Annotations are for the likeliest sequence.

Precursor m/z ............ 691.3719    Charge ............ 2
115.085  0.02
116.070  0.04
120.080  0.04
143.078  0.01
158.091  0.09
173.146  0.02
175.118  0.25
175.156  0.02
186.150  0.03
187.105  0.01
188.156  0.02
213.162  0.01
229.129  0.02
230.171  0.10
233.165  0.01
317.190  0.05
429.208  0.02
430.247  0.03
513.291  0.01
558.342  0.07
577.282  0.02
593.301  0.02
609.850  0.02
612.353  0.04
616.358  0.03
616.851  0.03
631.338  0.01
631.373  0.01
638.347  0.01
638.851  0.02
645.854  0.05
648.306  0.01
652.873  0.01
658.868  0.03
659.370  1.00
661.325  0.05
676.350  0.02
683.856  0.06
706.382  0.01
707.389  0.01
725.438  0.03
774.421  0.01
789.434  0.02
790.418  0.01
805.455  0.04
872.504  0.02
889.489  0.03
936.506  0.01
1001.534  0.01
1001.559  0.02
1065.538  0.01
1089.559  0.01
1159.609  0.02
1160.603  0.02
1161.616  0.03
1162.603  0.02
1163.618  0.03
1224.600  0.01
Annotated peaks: 175.118 y1 +R | 317.190 y3 +AA | 593.301 y5 +FE | 706.382 y6 +I | 805.455 y7 +V | 430.247 b2 +(+229.16)-AE | 577.282 b3 +M(+15.99) | 676.350 b4 +V | 789.434 b5 +I | 936.506 b6 +F | 1065.538 b7 +E | 158.091 y1-NH3 | 229.129 y2-NH3 | 429.208 y4-NH3 | 612.353 b4-CH4SO | 725.438 b5-CH4SO | 872.504 b6-CH4SO | 659.370 precursor-CH4SO(2+) | 120.080 imm(F) | 230.171 tag ion
Match: (+229.16)-AEM(+15.99)VIFEAAR
Posterior probability: 99%
PTMs: a TMT 6/10/11-plex tag on the N-terminus and oxidation on M3
Molecular formula: C58[13C]4H101N14[15N]O18S
Calculated mass: 1380.7274 Da
Order not fixed by the main ion series: A1-E2

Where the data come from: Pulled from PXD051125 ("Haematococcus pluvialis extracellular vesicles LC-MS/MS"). Sample conditions: organism: Haematococcus pluvialis; material: extracellular vesicles from culture medium; treatment: high light (350 µmol/m2/s) and sodium acetate (45 mM) stress; extract: exosome protein extraction kit, tryptic peptides; method: TMT labelling, HPLC fractionation, LC-MS/MS. Digestion was done with trypsin.